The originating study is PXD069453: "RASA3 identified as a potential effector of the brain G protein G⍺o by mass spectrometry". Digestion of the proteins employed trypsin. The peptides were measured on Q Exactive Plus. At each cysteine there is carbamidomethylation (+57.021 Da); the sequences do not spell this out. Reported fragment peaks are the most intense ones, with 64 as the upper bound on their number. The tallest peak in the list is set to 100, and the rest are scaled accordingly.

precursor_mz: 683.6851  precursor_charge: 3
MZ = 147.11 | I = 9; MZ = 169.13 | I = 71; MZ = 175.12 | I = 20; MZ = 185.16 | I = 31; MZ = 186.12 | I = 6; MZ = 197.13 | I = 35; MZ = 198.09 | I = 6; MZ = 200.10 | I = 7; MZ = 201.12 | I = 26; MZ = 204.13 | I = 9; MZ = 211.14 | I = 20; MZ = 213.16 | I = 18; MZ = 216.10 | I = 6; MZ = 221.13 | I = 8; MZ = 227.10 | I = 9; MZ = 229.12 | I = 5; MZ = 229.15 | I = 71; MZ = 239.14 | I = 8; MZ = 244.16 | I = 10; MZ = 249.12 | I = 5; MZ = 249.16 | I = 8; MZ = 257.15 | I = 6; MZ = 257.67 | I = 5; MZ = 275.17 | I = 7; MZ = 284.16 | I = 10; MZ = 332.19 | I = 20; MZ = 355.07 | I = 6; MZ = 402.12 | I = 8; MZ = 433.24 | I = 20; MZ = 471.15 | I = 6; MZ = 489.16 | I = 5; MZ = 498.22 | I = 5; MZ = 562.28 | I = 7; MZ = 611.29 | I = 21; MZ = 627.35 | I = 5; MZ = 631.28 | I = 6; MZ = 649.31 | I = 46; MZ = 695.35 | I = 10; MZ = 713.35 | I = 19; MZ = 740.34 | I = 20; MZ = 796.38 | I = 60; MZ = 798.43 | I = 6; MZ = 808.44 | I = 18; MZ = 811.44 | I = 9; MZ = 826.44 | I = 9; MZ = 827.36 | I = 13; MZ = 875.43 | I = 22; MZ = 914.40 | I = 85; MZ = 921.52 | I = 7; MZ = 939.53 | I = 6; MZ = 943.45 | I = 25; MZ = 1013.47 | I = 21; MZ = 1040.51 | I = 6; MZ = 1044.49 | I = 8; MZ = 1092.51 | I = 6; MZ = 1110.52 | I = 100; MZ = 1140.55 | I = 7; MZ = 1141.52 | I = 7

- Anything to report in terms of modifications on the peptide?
  None to report.

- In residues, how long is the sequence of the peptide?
  The peptide is 21 residues long.

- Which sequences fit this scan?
  AGAAGSLGAGLIPVSSELCYR (99%)

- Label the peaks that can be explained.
  175.12  y1
198.09  AGS-18 internal
200.10  b3
216.10  AGS internal
284.16  PVS internal
498.22  y3
611.29  y4
695.35  b10-18
713.35  b10
740.34  y5
808.44  b11-18
826.44  b11
827.36  y6
914.40  y7
921.52  b12-18
939.53  b12
1013.47  y8
1092.51  y9-18
1110.52  y9

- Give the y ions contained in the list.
  y1, y3, y4, y5, y6, y7, y8 and y9.

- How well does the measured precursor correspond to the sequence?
  Theoretical m/z = 683.6860, thus error = -1.3 ppm.

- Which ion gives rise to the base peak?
  m/z 1110.52 corresponds to y9, i.e. the last 9 residues (PVSSELCYR), charge 1+.